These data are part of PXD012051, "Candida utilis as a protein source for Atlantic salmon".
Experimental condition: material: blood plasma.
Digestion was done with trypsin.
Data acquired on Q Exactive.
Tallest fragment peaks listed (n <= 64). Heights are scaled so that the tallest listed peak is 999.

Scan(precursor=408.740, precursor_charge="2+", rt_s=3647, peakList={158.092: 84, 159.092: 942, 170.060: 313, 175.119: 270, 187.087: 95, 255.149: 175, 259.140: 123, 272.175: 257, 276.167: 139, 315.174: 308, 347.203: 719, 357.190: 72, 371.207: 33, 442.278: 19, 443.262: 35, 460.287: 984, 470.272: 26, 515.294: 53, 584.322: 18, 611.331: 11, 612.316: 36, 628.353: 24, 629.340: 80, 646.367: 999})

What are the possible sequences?
GIWLATR - 99%

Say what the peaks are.
158.092 y1-NH3 | 159.092 Imm-W | 175.119 y1 | 259.140 y2-NH3 | 276.167 y2 | 315.174 y5-NH3++ | 347.203 y3 | 357.190 b3 | 371.207 internal-WLA | 442.278 y4-H2O | 443.262 y4-NH3 | 460.287 y4 | 470.272 b4 | 628.353 y5-H2O | 629.340 y5-NH3 | 646.367 y5

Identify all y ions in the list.
y1, y2, y3, y4 and y5.

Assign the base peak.
What appears at m/z 646.367 is y5, namely the last 5 residues (WLATR), charge 1+.

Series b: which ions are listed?
b3 and b4.

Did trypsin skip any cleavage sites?
Missed sites: 0.